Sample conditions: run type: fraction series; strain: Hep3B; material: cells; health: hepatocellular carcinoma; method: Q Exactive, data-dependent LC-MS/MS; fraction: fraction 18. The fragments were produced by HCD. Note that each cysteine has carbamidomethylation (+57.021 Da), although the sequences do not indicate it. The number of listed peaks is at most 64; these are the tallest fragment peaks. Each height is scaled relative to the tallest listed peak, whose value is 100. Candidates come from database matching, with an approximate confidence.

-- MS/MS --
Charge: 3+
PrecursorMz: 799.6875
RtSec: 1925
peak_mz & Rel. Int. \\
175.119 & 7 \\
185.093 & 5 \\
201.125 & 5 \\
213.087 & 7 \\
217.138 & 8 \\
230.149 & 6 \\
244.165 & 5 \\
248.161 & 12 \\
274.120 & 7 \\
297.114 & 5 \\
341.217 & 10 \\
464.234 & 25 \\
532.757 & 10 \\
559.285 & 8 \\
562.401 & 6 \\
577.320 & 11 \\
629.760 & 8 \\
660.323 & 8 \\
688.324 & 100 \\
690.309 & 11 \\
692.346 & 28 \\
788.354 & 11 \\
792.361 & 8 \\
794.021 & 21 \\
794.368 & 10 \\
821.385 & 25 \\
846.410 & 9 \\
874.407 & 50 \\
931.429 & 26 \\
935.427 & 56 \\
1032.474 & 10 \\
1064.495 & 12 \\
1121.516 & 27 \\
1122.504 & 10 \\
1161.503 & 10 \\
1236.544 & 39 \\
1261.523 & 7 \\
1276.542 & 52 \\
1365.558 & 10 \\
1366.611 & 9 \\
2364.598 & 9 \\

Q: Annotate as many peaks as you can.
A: 248.161 y2; 464.234 y4; 577.320 y5; 692.346 y6; 821.385 y7; 935.427 y8; 1121.516 y9; 1236.544 y10; 559.285 b5; 688.324 b6; 874.407 b7; 931.429 b8; 1032.474 b9; 1161.503 b10; 1276.542 b11; 230.149 y2-H2O; 629.760 b11-H2O++; 846.410 a7; 794.021 prec-NH3+++; 201.125 int. LS

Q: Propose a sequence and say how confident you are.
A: RTATEEWGTEDWNEDLSETK (almost certain, 99%)